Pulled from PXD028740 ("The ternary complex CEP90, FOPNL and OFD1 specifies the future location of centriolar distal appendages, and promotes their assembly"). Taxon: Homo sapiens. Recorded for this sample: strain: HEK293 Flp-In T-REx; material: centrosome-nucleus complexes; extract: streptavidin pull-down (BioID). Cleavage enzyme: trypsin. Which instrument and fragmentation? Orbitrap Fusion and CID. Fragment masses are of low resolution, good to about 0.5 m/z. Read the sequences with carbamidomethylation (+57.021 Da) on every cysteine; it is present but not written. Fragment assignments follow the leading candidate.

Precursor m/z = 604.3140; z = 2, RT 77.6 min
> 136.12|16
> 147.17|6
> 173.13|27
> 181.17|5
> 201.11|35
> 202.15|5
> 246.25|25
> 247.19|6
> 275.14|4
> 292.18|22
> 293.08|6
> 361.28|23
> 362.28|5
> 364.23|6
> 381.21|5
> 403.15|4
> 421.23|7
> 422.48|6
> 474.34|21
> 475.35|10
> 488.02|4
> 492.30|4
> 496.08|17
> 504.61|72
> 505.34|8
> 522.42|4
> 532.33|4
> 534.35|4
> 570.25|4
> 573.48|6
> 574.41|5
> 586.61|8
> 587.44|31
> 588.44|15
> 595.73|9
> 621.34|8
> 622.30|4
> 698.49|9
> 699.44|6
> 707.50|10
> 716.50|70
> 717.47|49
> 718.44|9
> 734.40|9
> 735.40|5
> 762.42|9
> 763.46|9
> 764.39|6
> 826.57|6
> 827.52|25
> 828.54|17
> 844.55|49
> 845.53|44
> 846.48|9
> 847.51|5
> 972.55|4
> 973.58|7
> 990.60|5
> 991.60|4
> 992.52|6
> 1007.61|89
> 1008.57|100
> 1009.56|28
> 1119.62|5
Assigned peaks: y1 at 147.17, y2 at 246.25, y3 at 361.28, y4 at 474.34, y5 at 587.44, y6 at 716.50, y7 at 844.55, y8 at 1007.61, y8(2+) at 504.61, b2 at 201.11, b3 at 364.23, b4 at 492.30, b5 at 621.34, b6 at 734.40, b7 at 847.51, y6-H2O at 698.49, y7-H2O at 826.57, y7-NH3 at 827.52, y8-NH3 at 990.60, y9-NH3 at 1119.62, a2 at 173.13, Imm-Y at 136.12, y3+i at 362.28, y5+i at 588.44, b6+i at 735.40
Likeliest peptide: AEYQELLDVK (99%)
Error: +0.2 ppm | Intensity explained: 55% | Cleavages seen: 8 of 9 | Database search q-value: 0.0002 | From protein: Lamin-B2 (LMNB2, Q03252) | Organism: Homo sapiens | Termini: one end was not made by the enzyme | Order not shown by the fragments: A1-E2